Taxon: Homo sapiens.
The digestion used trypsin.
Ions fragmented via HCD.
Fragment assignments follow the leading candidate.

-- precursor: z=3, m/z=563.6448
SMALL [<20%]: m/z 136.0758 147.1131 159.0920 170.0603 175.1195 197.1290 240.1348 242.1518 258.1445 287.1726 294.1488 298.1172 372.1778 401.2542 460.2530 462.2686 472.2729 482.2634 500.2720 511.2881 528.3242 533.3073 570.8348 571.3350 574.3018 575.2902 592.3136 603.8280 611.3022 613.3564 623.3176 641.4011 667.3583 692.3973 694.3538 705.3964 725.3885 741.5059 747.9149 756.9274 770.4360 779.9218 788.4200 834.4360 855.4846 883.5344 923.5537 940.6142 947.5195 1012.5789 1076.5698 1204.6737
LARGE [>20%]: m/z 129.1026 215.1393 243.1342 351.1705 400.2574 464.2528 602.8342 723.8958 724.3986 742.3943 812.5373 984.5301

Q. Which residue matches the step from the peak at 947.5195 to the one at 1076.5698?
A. The spacing of 129.0503 matches glutamate (E), whose residue mass is 129.0426.

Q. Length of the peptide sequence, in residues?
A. The peptide is 14 residues long.

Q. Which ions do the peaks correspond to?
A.
147.1131: y_1 +K
294.1488: y_2 +M(ox)
351.1705: y_3 +G
464.2528: y_4 +I
592.3136: y_5 +Q
705.3964: y_6 +L
834.4360: y_7 +E
947.5195: y_8 +L
1076.5698: y_9 +E
1204.6737: y_10 +K
602.8342: y_10^2
667.3583: y_11^2 +E
723.8958: y_12^2 +L
788.4200: y_13^2 +E
243.1342: b_2 +LE
613.3564: b_5 +LEK
742.3943: b_6 +E
855.4846: b_7 +L
984.5301: b_8 +E
129.1026: y_1-H2O
287.1726: y_3-CH4SO
400.2574: y_4-CH4SO
575.2902: y_5-NH3
641.4011: y_6-CH4SO
570.8348: y_10-CH4SO^2
215.1393: a_2
240.1348: internal EK-H2O
242.1518: internal LQ
258.1445: internal EK
372.1778: internal ELE
500.2720: internal ELEK
571.3350: y_10-CH4SO^2+i
724.3986: y_12^2+i

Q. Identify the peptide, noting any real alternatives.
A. LELEKELELQIGM(ox)K
Conf.: near certain

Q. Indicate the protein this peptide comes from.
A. RUN and FYVE domain-containing protein 1 (RUFY1, Q96T51), residues 415 to 428.